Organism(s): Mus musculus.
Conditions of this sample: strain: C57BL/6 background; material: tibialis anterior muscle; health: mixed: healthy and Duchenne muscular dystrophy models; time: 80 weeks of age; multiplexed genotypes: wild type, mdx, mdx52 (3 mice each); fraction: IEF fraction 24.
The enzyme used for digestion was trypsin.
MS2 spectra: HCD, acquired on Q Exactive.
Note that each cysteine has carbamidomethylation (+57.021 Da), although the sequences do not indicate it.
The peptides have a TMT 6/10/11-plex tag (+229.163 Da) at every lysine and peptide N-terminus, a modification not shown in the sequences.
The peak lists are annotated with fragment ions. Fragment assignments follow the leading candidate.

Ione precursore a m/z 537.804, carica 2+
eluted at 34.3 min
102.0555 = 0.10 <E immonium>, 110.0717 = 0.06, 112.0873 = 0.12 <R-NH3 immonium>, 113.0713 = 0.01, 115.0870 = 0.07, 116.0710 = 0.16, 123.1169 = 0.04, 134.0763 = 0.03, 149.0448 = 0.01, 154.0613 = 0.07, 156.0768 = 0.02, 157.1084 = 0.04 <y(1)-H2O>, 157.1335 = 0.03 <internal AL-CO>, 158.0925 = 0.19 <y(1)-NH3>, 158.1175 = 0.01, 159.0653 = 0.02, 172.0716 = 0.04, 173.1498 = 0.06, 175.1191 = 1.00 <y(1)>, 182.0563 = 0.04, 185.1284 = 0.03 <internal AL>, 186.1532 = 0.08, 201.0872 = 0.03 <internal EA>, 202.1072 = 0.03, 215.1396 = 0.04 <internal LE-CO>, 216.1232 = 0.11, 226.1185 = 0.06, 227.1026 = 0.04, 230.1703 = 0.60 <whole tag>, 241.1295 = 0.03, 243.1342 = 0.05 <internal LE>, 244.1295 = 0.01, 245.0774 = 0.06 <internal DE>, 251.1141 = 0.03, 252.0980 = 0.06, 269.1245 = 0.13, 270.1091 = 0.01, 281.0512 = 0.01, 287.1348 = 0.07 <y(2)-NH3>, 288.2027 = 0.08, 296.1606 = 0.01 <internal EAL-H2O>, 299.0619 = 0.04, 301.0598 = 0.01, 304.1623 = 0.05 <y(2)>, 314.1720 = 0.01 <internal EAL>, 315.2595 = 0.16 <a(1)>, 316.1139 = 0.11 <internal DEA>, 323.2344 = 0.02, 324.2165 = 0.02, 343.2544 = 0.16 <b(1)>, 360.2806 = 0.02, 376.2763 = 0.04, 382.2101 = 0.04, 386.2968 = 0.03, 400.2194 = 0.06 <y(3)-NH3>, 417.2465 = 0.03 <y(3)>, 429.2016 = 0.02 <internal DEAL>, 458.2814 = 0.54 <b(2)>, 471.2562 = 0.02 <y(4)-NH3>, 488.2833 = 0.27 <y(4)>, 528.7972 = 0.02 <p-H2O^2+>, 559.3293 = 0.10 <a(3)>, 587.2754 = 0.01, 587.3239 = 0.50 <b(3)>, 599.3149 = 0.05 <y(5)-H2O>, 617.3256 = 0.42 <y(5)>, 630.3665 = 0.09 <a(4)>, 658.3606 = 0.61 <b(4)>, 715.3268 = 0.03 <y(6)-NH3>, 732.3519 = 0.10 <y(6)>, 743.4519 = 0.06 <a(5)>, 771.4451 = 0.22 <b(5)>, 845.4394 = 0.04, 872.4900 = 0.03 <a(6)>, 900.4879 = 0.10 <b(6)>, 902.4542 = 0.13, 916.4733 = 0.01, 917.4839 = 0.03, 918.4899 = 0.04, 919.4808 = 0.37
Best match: IDEALER, 0.99
Modifications: only the fixed ones
Theoretical neutral mass: 1073.5920 Da
Bonds covered: 6 of 6
Protein match: Dystrophin (Dmd, P11531)
Residues: 2922-2928
Precursor neutral mass: 1073.593 Da